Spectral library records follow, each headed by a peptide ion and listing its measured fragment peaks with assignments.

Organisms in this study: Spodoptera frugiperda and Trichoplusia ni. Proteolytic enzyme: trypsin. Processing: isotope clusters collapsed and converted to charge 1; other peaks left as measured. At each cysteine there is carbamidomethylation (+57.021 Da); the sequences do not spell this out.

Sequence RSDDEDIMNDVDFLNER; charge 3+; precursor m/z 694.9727
<pre>
#1 (718.263 100) b6
#2 (793.383 60) y6
#3 (831.347 52) b7
#4 (678.357 43) y5
#5 (1191.456 23) b10
#6 (892.451 18) y7
#7 (962.387 18) b8
#8 (1121.521 17) y9
#9 (175.119 16) y1
#10 (531.288 16) y4
#11 (120.081 14) Imm-F
#12 (474.194 14) b4
#13 (418.204 14) y3
#14 (1007.478 12) y8
#15 (230.077 11) int ND
#16 (361.117 9) int MND
#17 (934.392 8) a8
#18 (603.237 7) b5
#19 (246.091 6) int MN
#20 (401.177 5) y3-NH3
#21 (359.167 5) b3
#22 (187.108 5) int DV-CO
#23 (1104.495 5) y9-NH3
#24 (803.358 5)
#25 (304.161 4) y2
#26 (415.166 4)
#27 (701.237 4) b6-NH3
#28 (1252.559 4) y10
#29 (344.091 4)
#30 (235.108 3) int DF-CO
#31 (263.103 3) int DF
#32 (776.359 3) y6-NH3
#33 (1405.555 3) b12
#34 (1174.432 3) b10-NH3
#35 (646.278 3)
#36 (1076.428 3) b9
#37 (202.082 3) int ND-CO
#38 (284.123 3)
#39 (215.102 2) int DV
#40 (700.254 2) b6-H2O
#41 (813.333 2) b7-H2O
#42 (244.093 2) int NE
#43 (1235.536 2) y10-NH3
#44 (158.092 2) y1-NH3
#45 (376.186 2) int DFL
#46 (329.145 2) int NDV
#47 (233.165 2) int FL-CO
#48 (661.332 2) y5-NH3
#49 (110.072 2)
#50 (514.264 2) y4-NH3
#51 (397.154 2)
#52 (184.072 2)
#53 (620.259 2)
#54 (201.123 2)
#55 (775.373 2) y6-H2O
#56 (213.050 2)
#57 (330.131 2) int DVD
#58 (287.133 2) y2-NH3
#59 (457.169 2) b4-NH3
#60 (136.076 2)
#61 (261.162 2) int FL
#62 (269.125 2)
#63 (185.056 1)
#64 (199.181 1)
</pre>
Confidence in the match: confident, 99%

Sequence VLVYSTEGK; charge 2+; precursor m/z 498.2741
<pre>
#1 (185.165 100) a2
#2 (213.160 59) b2
#3 (684.319 38) y6
#4 (783.387 35) y7
#5 (521.257 32) y5
#6 (136.076 31) Imm-Y
#7 (129.102 28) y1-H2O
#8 (110.072 28)
#9 (204.134 27) y2
#10 (255.145 20)
#11 (147.113 17) y1
#12 (175.119 17)
#13 (155.081 16)
#14 (120.081 16)
#15 (434.225 16) y4
#16 (315.166 15) y3-H2O
#17 (333.177 13) y3
#18 (235.144 12) int VY-CO
#19 (130.086 11) y1-NH3
#20 (207.113 9)
#21 (263.139 9) int VY
#22 (244.165 9)
#23 (186.123 8) y2-H2O
#24 (984.426 8)
#25 (913.389 7)
#26 (173.129 7)
#27 (334.141 7)
#28 (896.473 6) y8
#29 (251.104 6) int YS
#30 (272.172 6)
#31 (183.055 6)
#32 (201.123 6)
#33 (230.077 5)
#34 (895.378 5)
#35 (900.512 5)
#36 (218.150 5)
#37 (966.412 5)
#38 (185.130 5)
#39 (546.286 5)
#40 (226.155 5)
#41 (171.076 5)
#42 (1131.460 5)
#43 (1149.473 5)
#44 (659.375 5)
#45 (1002.437 4)
#46 (666.308 4) y6-H2O
#47 (228.134 4)
#48 (744.426 4)
#49 (549.279 4)
#50 (129.066 4)
#51 (300.119 4)
#52 (115.087 4)
#53 (343.161 4)
#54 (639.355 4)
#55 (158.092 4)
#56 (157.134 4)
#57 (710.396 4)
#58 (993.502 4)
#59 (185.071 3)
#60 (127.087 3)
#61 (159.076 3)
#62 (231.098 3) int TE
#63 (183.113 3)
#64 (223.107 3) int YS-CO
</pre>
Confidence in the match: confident, 99%

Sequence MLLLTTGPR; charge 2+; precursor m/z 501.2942
<pre>
#1 (217.137 100) a2
#2 (757.457 76) y7
#3 (306.159 53)
#4 (644.373 52) y6
#5 (245.132 47) b2
#6 (531.289 44) y5
#7 (172.116 29)
#8 (120.081 26)
#9 (244.093 24)
#10 (199.181 22) int LL-CO
#11 (647.355 21)
#12 (175.119 21) y1
#13 (216.098 20)
#14 (110.072 18)
#15 (760.439 16)
#16 (870.541 15) y8
#17 (227.176 12) int LL
#18 (430.241 12) y4
#19 (183.055 12)
#20 (358.216 11) b3
#21 (226.082 11)
#22 (199.072 10)
#23 (129.103 10)
#24 (312.166 10) y3-NH3
#25 (255.145 10) y2-NH3
#26 (357.177 9) int TTGP
#27 (147.113 8)
#28 (534.271 8)
#29 (244.166 8)
#30 (329.193 7) y3
#31 (626.362 6) y6-H2O
#32 (158.093 6) y1-NH3
#33 (322.187 6)
#34 (136.076 6)
#35 (421.187 6)
#36 (739.443 5) y7-H2O
#37 (773.460 5)
#38 (181.061 5)
#39 (130.087 5)
#40 (233.165 5)
#41 (203.066 5)
#42 (201.124 5)
#43 (215.139 5) int LT
#44 (185.056 5)
#45 (272.173 5) y2
#46 (899.465 5)
#47 (157.061 4)
#48 (413.214 4) y4-NH3
#49 (230.077 4)
#50 (171.077 4)
#51 (143.118 4)
#52 (289.132 4)
#53 (713.433 4)
#54 (211.144 3)
#55 (197.129 3) int LT-H2O
#56 (514.263 3) y5-NH3
#57 (141.102 3)
#58 (219.151 3)
#59 (157.134 3)
#60 (288.203 3)
#61 (487.264 3)
#62 (169.134 3)
#63 (314.099 3)
#64 (772.461 3)
</pre>
Confidence in the match: confident, 99%